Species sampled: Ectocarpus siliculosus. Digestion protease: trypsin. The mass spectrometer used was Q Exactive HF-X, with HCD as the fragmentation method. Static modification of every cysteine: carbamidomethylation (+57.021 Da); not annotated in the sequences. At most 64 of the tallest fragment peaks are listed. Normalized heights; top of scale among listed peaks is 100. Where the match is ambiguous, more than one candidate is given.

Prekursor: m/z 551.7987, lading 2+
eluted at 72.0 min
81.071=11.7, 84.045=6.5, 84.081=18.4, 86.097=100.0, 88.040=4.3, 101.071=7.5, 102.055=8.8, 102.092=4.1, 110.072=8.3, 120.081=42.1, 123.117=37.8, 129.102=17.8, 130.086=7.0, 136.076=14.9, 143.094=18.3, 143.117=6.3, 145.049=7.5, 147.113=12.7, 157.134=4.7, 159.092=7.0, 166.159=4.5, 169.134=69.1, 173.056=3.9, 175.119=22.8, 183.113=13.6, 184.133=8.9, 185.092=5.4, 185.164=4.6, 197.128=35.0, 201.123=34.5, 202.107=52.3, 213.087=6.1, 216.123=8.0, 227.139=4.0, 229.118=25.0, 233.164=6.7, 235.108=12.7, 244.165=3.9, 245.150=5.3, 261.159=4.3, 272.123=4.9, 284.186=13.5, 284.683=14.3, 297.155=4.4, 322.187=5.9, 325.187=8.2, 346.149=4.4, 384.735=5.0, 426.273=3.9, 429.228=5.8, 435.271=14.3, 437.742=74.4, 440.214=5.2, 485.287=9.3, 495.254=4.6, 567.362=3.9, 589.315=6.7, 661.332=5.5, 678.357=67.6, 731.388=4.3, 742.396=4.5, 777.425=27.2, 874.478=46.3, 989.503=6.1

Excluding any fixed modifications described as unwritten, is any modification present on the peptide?
Modifications to report: none.

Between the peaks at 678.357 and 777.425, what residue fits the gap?
The two peaks differ by 99.068; this matches valine (V), residue mass 99.068.

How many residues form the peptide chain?
The peptide is 9 residues long.

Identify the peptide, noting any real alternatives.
{"IDPVQDLFR": "almost certain, 99%"}

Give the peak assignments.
{"Q-NH3 immonium": 84.05, "L/I immonium": 86.10, "D immonium": 88.04, "Q immonium": 101.07, "F immonium": 120.08, "internal-PV-CO": 169.13, "y1": 175.12, "internal-DP-CO": 185.09, "internal-PV": 197.13, "a2": 201.12, "internal-DP": 213.09, "b2": 229.12, "internal-LF-CO": 233.16, "internal-LF": 261.16, "y2": 322.19, "internal-PVQ": 325.19, "y7-NH3(2+)": 429.23, "y3": 435.27, "y7(2+)": 437.74, "internal-DPVQ": 440.21, "y8(2+)": 495.25, "y5-NH3": 661.33, "y5": 678.36, "y6": 777.43, "y7": 874.48, "y8": 989.50}

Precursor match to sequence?
Computed m/z 551.7982, giving +0.9 ppm error.

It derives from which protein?
Vanadium-dependent bromoperoxidase (vBPO, D8LTP5), residues 222 to 230.